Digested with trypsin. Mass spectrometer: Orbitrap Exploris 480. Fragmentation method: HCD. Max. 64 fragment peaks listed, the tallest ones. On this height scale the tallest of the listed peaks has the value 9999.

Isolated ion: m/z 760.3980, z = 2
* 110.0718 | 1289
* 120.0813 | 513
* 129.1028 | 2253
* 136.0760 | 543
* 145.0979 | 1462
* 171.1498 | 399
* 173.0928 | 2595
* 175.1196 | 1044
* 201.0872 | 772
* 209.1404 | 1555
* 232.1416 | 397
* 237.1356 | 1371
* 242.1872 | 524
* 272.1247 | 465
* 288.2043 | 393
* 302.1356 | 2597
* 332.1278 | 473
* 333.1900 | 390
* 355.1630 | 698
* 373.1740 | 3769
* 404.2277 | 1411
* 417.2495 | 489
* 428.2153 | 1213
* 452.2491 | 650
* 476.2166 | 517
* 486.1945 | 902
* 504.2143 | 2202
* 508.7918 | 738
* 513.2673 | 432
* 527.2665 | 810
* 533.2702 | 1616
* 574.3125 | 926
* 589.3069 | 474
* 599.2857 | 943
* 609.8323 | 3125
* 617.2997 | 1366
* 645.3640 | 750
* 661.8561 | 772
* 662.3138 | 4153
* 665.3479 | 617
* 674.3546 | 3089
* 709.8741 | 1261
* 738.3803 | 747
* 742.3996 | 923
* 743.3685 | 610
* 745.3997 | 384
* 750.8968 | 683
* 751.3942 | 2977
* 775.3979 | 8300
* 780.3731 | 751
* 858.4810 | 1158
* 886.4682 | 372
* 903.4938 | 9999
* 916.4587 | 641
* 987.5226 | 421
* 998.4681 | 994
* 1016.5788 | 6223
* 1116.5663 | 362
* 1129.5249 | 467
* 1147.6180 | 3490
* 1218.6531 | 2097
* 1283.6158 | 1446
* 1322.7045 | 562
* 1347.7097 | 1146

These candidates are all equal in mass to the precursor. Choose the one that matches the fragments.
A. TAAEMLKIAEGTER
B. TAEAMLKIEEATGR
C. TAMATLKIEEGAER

(B)

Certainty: 0.99
Peak labels: 145.10 a2+ | 173.09 b2+ | 175.12 y1+ | 201.09 int. AE | 232.14 y2+ | 242.19 int. LK | 272.12 int. AEA | 302.14 b3+ | 332.13 int. EAM | 333.19 y3+ | 355.16 b4-H2O+ | 373.17 b4+ | 404.23 y4+ | 452.25 y8++ | 476.22 a5+ | 504.21 b5+ | 508.79 y9++ | 533.27 y5+ | 574.31 y10++ | 589.31 a6+ | 599.29 b6-H2O+ | 609.83 y11++ | 617.30 b6+ | 662.31 y6+ | 665.35 y12-H2O++ | 674.35 y12++ | 709.87 y13++ | 745.40 b7+ | 751.39 prec-H2O++ | 775.40 y7+ | 858.48 b8+ | 886.47 y8-NH3+ | 903.49 y8+ | 987.52 b9+ | 1016.58 y9+ | 1116.57 b10+ | 1147.62 y10+ | 1218.65 y11+ | 1347.71 y12+